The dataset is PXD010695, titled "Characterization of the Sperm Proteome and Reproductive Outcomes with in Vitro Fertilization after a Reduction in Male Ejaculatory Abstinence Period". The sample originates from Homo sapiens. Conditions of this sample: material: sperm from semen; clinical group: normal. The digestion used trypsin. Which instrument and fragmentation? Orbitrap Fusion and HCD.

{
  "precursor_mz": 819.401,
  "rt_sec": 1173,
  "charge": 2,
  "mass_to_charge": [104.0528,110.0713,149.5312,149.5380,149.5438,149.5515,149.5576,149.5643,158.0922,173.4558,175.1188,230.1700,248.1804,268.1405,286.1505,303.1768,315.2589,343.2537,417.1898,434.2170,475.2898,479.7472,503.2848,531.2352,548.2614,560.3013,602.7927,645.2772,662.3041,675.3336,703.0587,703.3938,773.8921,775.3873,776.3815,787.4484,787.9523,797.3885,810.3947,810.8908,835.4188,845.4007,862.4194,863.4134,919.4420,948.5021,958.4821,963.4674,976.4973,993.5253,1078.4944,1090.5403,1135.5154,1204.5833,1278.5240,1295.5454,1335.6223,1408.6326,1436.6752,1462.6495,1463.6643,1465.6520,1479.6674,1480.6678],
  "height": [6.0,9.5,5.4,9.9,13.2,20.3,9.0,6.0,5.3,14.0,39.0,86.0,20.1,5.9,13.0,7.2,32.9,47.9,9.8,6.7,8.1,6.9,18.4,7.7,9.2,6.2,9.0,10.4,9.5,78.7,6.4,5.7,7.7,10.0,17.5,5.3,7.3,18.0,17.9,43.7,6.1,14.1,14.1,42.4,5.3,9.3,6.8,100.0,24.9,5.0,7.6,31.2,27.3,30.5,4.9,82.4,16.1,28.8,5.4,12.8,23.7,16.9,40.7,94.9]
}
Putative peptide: (+229.16)-LC(+57.02)GDTSLNNMQR
Confidence: 0.99
Calculated mass: 1636.7864 Da
Share of listed intensity explained: 69%
Cleavages seen: 11 of 11
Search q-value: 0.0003
Observed mass: 1636.787 Da
Residues the ladder does not order: none
Peak labels: 175.1188 = y1, 303.1768 = y2, 434.2170 = y3, 548.2614 = y4, 662.3041 = y5, 775.3873 = y6, 862.4194 = y7, 963.4674 = y8, 1078.4944 = y9, 1135.5154 = y10, 1295.5454 = y11, 343.2537 = b1, 503.2848 = b2, 560.3013 = b3, 675.3336 = b4, 776.3815 = b5, 863.4134 = b6, 976.4973 = b7, 1090.5403 = b8, 1204.5833 = b9, 1335.6223 = b10, 158.0922 = y1-NH3, 286.1505 = y2-NH3, 417.1898 = y3-NH3, 531.2352 = y4-NH3, 645.2772 = y5-NH3, 1278.5240 = y11-NH3, 845.4007 = b6-H2O, 958.4821 = b7-H2O, 315.2589 = a1, 475.2898 = a2, 835.4188 = a6, 948.5021 = a7, 810.3947 = p-H2O++, 810.8908 = p-NH3++, 104.0528 = M immonium, 230.1700 = whole tag